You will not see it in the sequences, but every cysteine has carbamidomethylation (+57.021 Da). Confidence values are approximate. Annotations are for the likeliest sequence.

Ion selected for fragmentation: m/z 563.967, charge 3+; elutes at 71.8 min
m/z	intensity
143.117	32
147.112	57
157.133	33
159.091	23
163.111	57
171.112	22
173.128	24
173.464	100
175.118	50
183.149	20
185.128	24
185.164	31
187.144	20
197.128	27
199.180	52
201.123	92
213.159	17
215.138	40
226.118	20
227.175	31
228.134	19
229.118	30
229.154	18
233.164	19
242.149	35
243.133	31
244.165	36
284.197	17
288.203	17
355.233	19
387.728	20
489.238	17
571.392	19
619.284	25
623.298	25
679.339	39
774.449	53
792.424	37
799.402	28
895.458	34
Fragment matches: 147.112 [y(1)], 197.128 [b(2)-CH4SO], 201.123 [y(2)-NH3], 242.149 [int. AAV], 284.197 [int. AVL], 355.233 [int. AAVL], 489.238 [b(4)], 679.339 [y(6)], 792.424 [y(7)], 799.402 [b(8)]
Candidate peptides:
1. M[Oxidation]IEVPAAAVLADQFAK 70%
Measured neutral mass: 1688.879 Da

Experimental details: Digest: trypsin. Peptides were fragmented with HCD and the spectra were recorded on Orbitrap Fusion.